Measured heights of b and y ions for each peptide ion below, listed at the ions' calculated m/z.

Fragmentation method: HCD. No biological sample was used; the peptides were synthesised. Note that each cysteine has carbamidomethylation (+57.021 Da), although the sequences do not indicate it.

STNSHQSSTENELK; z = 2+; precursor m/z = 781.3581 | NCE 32
- 907.44 | 100 [y8+]
- 1035.50 | 69 [y9+]
- 260.20 | 60 [y2+]
- 1302.52 | 52 [b12+]
- 147.11 | 46 [y1+]
- 651.76 | 43 [b12++]
- 586.78 | 36 [y10++]
- 655.28 | 35 [b6+]
- 687.32 | 31 [y12++]
- 527.22 | 26 [b5+]
- 1059.43 | 23 [b10+]

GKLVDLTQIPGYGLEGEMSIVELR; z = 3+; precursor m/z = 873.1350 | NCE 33
- 1033.53 | 100 [y9+]
- 716.43 | 61 [y6+]
- 825.41 | 59 [y15++]
- 1162.58 | 56 [y10+]
- 847.47 | 54 [y7+]
- 968.58 | 50 [b9+]
- 288.20 | 36 [y2+]
- 516.31 | 36 [y4+]
- 855.49 | 26 [b8+]
- 1332.68 | 25 [y12+]
- 417.25 | 22 [y3+]
- 629.40 | 20 [y5+]
- 976.51 | 18 [y8+]
- 175.12 | 17 [y1+]
- 626.39 | 15 [b6+]
- 1649.82 | 11 [y15+]
- 398.28 | 11 [b4+]
- 1342.74 | 10 [b13+]
- 513.30 | 9 [b5+]
- 1275.66 | 9 [y11+]
- 186.12 | 8 [b2+]
- 727.43 | 7 [b7+]
- 1552.77 | 6 [y14+]
- 1285.72 | 5 [b12+]
- 299.21 | 5 [b3+]
- 1122.65 | 5 [b11+]
- 881.96 | 4 [y16++]
- 1455.82 | 3 [b14+]
- 728.41 | 3 [b14++]
- 671.87 | 3 [b13++]
- 821.45 | 3 [b16++]
- 1495.75 | 2 [y13+]
- 748.38 | 1 [y13++]

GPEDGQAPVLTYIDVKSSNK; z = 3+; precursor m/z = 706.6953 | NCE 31
- 732.41 | 100 [y13++]
- 777.41 | 68 [y7+]
- 155.08 | 65 [b2+]
- 890.49 | 59 [y8+]
- 767.93 | 54 [y14++]
- 1154.61 | 52 [y10+]
- 1053.56 | 44 [y9+]
- 399.15 | 42 [b4+]
- 284.12 | 41 [b3+]
- 435.22 | 40 [y4+]
- 655.27 | 39 [b7+]
- 563.31 | 33 [y5+]
- 851.39 | 33 [b9+]
- 662.38 | 30 [y6+]
- 1267.69 | 29 [y11+]
- 1463.81 | 25 [y13+]
- 634.35 | 20 [y11++]
- 527.28 | 20 [y9++]
- 577.81 | 20 [y10++]
- 860.47 | 18 [y16++]
- 445.75 | 17 [y8++]
- 584.23 | 15 [b6+]
- 917.98 | 15 [y17++]
- 964.47 | 14 [b10+]
- 147.11 | 13 [y1+]
- 456.17 | 12 [b5+]
- 982.50 | 11 [y18++]
- 1065.52 | 9 [b11+]
- 331.70 | 9 [y6++]
- 389.21 | 8 [y7++]
- 348.19 | 7 [y3+]
- 261.16 | 7 [y2+]
- 1228.58 | 5 [b12+]
- 683.88 | 5 [y12++]
- 831.96 | 5 [y15++]
- 1366.76 | 5 [y12+]
- 1534.85 | 3 [y14+]
- 752.32 | 3 [b8+]

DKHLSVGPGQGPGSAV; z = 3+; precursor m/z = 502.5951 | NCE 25
- 694.85 | 100 [b15++]
- 659.33 | 69 [b14++]
- 118.09 | 53 [y1+]
- 189.12 | 31 [y2+]
- 538.78 | 28 [b11++]
- 615.81 | 24 [b13++]
- 510.27 | 12 [b10++]
- 494.27 | 11 [b4+]
- 680.37 | 9 [b6+]
- 1019.53 | 4 [b10+]
- 487.25 | 3 [y6+]
- 737.39 | 3 [b7+]
- 581.30 | 3 [b5+]
- 587.30 | 3 [b12++]
- 430.23 | 2 [y5+]
- 1076.55 | 2 [b11+]
- 276.16 | 2 [y3+]
- 340.69 | 2 [b6++]
- 244.13 | 2 [b2+]
- 369.20 | 1 [b7++]
- 381.19 | 1 [b3+]
- 446.24 | 1 [b9++]
- 891.47 | 1 [b9+]

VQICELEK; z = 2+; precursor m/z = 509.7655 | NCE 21
- 791.40 | 100 [y6+]
- 228.13 | 78 [b2+]
- 678.31 | 25 [y5+]
- 501.25 | 25 [b4+]
- 460.23 | 18 [y7++]
- 341.22 | 9 [b3+]
- 919.46 | 7 [y7+]
- 147.11 | 4 [y1+]
- 518.28 | 3 [y4+]
- 276.16 | 3 [y2+]
- 872.42 | 2 [b7+]
- 389.24 | 2 [y3+]
- 396.20 | 2 [y6++]
- 743.38 | 1 [b6+]
- 630.29 | 1 [b5+]
- 339.66 | 1 [y5++]

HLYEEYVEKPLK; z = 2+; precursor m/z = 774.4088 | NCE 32
- 251.15 | 100 [b2+]
- 1297.67 | 51 [y10+]
- 357.25 | 44 [y3+]
- 485.34 | 21 [y4+]
- 1063.47 | 13 [b8+]
- 835.36 | 12 [b6+]
- 934.43 | 12 [b7+]
- 147.11 | 12 [y1+]
- 1134.60 | 11 [y9+]
- 672.30 | 10 [b5+]
- 1410.75 | 10 [y11+]
- 414.21 | 9 [b3+]
- 614.39 | 8 [y5+]
- 1191.57 | 8 [b9+]
- 876.52 | 8 [y7+]
- 543.26 | 8 [b4+]
- 260.20 | 6 [y2+]
- 1005.56 | 5 [y8+]
- 644.81 | 5 [b10++]
- 713.46 | 4 [y6+]
- 701.36 | 4 [b11++]
- 705.88 | 4 [y11++]
- 649.34 | 2 [y10++]

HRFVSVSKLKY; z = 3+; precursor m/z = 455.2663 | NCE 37
- 182.08 | 100 [y1+]
- 627.34 | 62 [b5+]
- 314.17 | 51 [b5++]
- 294.17 | 49 [b2+]
- 310.18 | 48 [y2+]
- 941.53 | 38 [b8+]
- 540.30 | 32 [b4+]
- 221.12 | 30 [b3++]
- 726.40 | 27 [b6+]
- 441.24 | 26 [b3+]
- 147.59 | 25 [b2++]
- 813.44 | 23 [b7+]
- 270.66 | 21 [b4++]
- 527.81 | 14 [b9++]
- 423.26 | 14 [y3+]
- 638.39 | 14 [y5+]
- 407.22 | 9 [b7++]
- 551.36 | 9 [y4+]
- 471.27 | 8 [b8++]

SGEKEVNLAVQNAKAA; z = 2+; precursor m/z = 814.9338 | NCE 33
- 531.24 | 100 [b5+]
- 289.19 | 90 [y3+]
- 630.31 | 78 [b6+]
- 928.47 | 56 [b9+]
- 602.33 | 53 [y6+]
- 1027.54 | 42 [b10+]
- 999.56 | 41 [y10+]
- 857.44 | 41 [b8+]
- 772.43 | 36 [y8+]
- 402.20 | 36 [b4+]
- 770.41 | 34 [b15++]
- 474.27 | 33 [y5+]
- 464.74 | 30 [b9++]
- 744.35 | 29 [b7+]
- 360.22 | 29 [y4+]
- 701.39 | 29 [y7+]
- 1098.63 | 27 [y11+]
- 670.84 | 26 [b13++]
- 274.10 | 23 [b3+]
- 1227.67 | 23 [y12+]
- 1340.68 | 20 [b13+]
- 429.22 | 20 [b8++]
- 885.52 | 16 [y9+]
- 678.39 | 15 [y13++]
- 145.06 | 15 [b2+]
- 635.33 | 15 [b12++]
- 1155.60 | 14 [b11+]
- 1269.64 | 11 [b12+]
- 161.09 | 7 [y2+]
- 578.30 | 6 [b11++]
- 771.42 | 4 [y15++]
- 734.89 | 2 [b14++]
- 1355.76 | 2 [y13+]
- 742.91 | 2 [y14++]
- 500.28 | 1 [y10++]